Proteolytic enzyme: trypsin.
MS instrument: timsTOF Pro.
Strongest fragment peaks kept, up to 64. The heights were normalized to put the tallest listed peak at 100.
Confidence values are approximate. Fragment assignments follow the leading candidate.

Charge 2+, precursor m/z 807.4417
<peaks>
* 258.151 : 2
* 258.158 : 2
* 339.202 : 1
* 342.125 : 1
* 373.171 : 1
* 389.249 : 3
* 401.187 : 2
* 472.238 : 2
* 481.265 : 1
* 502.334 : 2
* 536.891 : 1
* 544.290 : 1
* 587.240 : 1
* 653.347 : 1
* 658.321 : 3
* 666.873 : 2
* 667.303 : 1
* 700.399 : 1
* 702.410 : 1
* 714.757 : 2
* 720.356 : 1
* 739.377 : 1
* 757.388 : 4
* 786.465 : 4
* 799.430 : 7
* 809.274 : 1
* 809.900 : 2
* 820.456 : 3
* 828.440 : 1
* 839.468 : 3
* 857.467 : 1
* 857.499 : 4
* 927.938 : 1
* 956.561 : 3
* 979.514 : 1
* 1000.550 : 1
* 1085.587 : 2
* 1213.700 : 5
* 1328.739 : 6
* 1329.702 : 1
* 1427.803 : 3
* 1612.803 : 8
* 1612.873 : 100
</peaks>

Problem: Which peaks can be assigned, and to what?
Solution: 1328.739: y(11); 1213.700: y(10); 857.499: y(7); 786.465: y(6); 757.388: b(6); 956.561: y(8); 658.321: b(5); 389.249: y(3); 1427.803: y(12); 502.334: y(4); 401.187: b(3); 472.238: int VDKE; 258.158: a(2); 373.171: int DKE; 739.377: b(6)-H2O; 828.440: b(7)

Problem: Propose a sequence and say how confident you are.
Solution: WVDKEVAHFLTLR, 0.99

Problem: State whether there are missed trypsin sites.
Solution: The chain stayed uncut after K4, which makes 1.

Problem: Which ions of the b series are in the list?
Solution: b3, b5, b6 and b7.